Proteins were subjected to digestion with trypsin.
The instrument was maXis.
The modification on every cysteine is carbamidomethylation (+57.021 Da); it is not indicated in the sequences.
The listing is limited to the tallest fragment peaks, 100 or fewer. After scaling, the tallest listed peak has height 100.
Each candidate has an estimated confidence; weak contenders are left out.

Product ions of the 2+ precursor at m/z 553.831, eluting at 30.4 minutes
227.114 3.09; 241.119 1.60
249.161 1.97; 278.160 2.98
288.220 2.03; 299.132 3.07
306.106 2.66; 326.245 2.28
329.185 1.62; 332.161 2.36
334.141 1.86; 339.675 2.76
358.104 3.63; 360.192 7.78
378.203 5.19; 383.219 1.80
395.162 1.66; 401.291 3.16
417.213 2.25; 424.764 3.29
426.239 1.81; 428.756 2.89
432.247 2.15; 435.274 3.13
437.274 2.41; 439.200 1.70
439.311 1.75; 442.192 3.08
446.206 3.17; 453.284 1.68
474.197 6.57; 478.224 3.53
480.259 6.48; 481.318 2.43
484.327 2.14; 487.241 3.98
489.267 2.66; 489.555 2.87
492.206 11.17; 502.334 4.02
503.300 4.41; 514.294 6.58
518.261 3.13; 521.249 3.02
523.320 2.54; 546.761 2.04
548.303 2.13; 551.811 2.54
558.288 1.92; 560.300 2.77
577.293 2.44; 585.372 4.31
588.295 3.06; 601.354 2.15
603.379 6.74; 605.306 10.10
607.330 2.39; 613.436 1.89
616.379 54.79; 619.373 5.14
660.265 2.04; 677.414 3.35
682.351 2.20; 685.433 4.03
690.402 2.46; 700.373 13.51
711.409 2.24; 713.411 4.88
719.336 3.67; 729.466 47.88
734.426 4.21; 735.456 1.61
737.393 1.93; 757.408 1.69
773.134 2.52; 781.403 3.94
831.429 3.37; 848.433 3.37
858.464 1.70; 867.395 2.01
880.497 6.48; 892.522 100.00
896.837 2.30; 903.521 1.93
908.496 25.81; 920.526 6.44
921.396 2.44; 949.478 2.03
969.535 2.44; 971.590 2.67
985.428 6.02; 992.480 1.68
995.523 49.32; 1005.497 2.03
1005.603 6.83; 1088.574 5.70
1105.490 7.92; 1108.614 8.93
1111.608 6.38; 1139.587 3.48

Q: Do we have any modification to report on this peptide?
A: No, there is none to report.

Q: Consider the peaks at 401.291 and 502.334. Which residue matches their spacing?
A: The gap comes to 101.043. The residue that fits is threonine (T), residue mass 101.048.

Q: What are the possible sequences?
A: TIYLNTLLR
Est. probability: 99%

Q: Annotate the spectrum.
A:
y3: 401.291
y4: 502.334
y5: 616.379
y6: 729.466
y7: 892.522
y8: 1005.603
y8^2: 503.300
b3: 378.203
y4-18: 484.327
b3-18: 360.192
b5-17: 588.295